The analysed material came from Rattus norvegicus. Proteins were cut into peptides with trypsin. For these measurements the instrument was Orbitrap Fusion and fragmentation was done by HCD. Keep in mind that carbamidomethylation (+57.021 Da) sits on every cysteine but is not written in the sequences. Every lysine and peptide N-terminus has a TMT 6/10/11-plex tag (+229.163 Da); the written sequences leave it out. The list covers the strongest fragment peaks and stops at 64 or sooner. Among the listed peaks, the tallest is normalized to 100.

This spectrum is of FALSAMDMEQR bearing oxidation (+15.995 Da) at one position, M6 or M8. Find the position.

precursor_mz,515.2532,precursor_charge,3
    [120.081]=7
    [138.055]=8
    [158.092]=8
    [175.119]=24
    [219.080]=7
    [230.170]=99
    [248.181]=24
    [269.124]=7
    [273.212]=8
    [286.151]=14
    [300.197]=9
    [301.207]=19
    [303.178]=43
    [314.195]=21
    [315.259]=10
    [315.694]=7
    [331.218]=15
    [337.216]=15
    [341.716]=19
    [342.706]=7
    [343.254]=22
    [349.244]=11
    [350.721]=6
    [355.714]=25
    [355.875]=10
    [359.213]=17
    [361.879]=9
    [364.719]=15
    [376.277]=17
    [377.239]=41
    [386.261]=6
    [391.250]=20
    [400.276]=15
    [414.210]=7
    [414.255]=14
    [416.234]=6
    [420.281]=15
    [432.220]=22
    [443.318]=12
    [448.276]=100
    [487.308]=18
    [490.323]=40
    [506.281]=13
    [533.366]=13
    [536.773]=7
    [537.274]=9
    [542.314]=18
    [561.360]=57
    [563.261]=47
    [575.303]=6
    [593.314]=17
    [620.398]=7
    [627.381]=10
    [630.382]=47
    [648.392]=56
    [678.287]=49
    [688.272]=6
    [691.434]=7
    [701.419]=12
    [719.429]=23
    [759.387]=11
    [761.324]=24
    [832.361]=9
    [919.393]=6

The site is M6: FALSAM[Oxidation]DMEQR. With the modification on M6 there is a fit to y(4) at 563.261 and y(5) at 678.287; with it on M8 there is not.

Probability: 0.99
Peak identities:
175.119,y(1)
303.178,y(2)
432.220,y(3)
563.261,y(4)
678.287,y(5)
377.239,b(1)
448.276,b(2)
561.360,b(3)
648.392,b(4)
719.429,b(5)
158.092,y(1)-NH3
286.151,y(2)-NH3
414.210,y(3)-H2O
761.324,y(6)-CH4SO
832.361,y(7)-CH4SO
919.393,y(8)-CH4SO
630.382,b(4)-H2O
701.419,b(5)-H2O
349.244,a(1)
420.281,a(2)
533.366,a(3)
620.398,a(4)
691.434,a(5)
219.080,int AM[Oxidation]
120.081,immonium F
230.170,intact tag